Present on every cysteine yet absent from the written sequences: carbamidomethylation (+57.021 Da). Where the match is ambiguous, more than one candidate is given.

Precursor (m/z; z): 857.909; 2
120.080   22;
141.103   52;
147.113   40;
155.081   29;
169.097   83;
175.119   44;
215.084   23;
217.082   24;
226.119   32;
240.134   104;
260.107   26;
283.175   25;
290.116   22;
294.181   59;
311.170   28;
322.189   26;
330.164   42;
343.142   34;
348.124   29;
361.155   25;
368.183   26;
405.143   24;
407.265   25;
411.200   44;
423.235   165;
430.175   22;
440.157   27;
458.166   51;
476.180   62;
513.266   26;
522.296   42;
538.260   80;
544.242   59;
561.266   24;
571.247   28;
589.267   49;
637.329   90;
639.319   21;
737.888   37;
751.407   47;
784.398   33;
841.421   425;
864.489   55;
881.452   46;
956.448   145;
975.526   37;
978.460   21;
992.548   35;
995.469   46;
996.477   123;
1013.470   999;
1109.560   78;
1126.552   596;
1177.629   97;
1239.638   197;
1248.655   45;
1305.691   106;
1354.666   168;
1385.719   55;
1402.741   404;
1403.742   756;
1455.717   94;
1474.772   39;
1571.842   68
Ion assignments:
120.080  F immonium
175.119  y1
217.082  internal TD
260.107  b3
290.116  internal GMT
322.189  y2
330.164  internal TDL
343.142  b4-H2O
348.124  internal MTD
361.155  b4
405.143  internal GMTD
423.235  y3
458.166  b5-H2O
476.180  b5
538.260  y4
561.266  a6
589.267  b6
637.329  y5
784.398  y6
841.421  y7
956.448  y8
995.469  y9-H2O
1013.470  y9
1126.552  y10
1239.638  y11
1354.666  y12
1455.717  y13
Best candidate: AGMTDLLGDGFVDTFR
Estimated confidence: 0.99
Modified residues: none
Monoisotopic mass: 1713.8032 Da
Matched intensity: 55%
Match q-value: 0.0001
Taxon: Trichoplusia ni
Measured neutral mass: 1713.803 Da
Stretches of unproven order: A1-M3

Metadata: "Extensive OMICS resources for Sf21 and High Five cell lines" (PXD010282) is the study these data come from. Organisms in this study: Spodoptera frugiperda and Trichoplusia ni. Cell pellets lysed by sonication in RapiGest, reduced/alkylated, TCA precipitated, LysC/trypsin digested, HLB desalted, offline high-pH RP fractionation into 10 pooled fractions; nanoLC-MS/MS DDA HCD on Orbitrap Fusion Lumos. Protease: trypsin. Peaks come from MaxQuant's processed lists, in which most multiply charged fragments are given as 1+.